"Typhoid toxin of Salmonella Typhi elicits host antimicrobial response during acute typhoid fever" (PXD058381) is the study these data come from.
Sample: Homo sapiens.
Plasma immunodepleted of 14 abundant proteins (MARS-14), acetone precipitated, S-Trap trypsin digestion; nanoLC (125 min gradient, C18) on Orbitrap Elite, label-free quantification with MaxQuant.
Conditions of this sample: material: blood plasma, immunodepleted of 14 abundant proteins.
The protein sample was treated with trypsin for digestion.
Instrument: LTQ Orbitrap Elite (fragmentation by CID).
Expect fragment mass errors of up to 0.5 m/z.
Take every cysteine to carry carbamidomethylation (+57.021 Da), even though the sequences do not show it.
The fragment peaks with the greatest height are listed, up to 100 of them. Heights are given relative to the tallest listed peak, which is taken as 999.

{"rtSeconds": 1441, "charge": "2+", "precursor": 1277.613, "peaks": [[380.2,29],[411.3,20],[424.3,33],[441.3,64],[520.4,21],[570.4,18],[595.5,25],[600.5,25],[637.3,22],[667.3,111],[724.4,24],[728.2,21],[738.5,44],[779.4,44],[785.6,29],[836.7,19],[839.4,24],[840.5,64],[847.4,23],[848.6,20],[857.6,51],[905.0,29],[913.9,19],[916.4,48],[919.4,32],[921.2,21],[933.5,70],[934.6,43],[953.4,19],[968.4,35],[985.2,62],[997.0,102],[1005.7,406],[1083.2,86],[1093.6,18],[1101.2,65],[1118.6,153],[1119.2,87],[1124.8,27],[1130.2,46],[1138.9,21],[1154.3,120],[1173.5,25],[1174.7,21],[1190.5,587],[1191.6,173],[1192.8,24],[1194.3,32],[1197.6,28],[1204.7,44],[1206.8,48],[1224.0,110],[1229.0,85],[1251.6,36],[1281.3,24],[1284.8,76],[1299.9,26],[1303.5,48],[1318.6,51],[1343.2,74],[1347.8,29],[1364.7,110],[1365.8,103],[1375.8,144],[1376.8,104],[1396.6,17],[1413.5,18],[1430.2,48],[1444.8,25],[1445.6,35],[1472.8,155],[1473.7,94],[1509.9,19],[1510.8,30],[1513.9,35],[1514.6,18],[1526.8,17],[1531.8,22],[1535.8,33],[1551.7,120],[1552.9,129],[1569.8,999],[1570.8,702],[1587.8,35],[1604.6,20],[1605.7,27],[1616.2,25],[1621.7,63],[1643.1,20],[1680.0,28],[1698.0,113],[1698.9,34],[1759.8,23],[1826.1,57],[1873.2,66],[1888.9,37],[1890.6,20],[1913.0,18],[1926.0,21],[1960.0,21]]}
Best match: CSAPEPSQKPPGKPCPGLAYEQR
Posterior probability: 99%
Modified residues: only the fixed ones
Calculated mass: 2553.2104 Da
Share of listed intensity explained: 64%
Bonds covered: 16 of 22
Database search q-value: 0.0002
Protein match: Properdin (CFP, P27918)
Protein's organism: Homo sapiens
Fragment ions: {"1569.8": "y14", "1570.8": "y14 iso1", "1190.5": "y10", "1005.7": "y18^2", "1191.6": "y10 iso1", "1472.8": "y13", "1118.6": "y20^2", "1375.8": "y12", "1551.7": "y14-18", "1154.3": "y21^2", "1698.0": "y15", "1364.7": "b13", "1376.8": "y12 iso1", "1365.8": "b13 iso1", "1473.7": "y13 iso1", "933.5": "y8", "1621.7": "b15", "1826.1": "y16", "916.4": "y8-17", "779.4": "y6", "934.6": "y8 iso1", "1888.9": "b18", "968.4": "b9-17", "1698.9": "y15 iso1", "1347.8": "b13-17", "1680.0": "y15-18", "1197.6": "y22^2", "1444.8": "b14-17", "1173.5": "y10-17", "839.4": "b8-18", "1960.0": "b19", "1174.7": "y10-17 iso1", "1093.6": "y9", "1913.0": "y17"}